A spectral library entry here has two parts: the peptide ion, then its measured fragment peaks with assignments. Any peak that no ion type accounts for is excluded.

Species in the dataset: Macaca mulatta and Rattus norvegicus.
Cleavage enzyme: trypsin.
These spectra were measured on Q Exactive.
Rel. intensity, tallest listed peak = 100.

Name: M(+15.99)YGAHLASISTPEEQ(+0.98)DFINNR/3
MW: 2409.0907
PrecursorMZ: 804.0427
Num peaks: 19
175.117 93 y1
356.142 27 internal PEE
403.200 42 y3
516.286 22 y4
631.783 24 y10++
663.353 79 y5
689.297 22 b6
760.339 22 b7
778.376 29 y6
829.366 23 b8-H2O
847.369 28 b8
907.426 24 y7
942.452 50 b9-H2O
1029.476 28 b10-H2O
1036.463 76 y8
1130.525 21 b11-H2O
1148.516 24 b11
1165.509 29 y9
1262.557 100 y10
Probability: 95%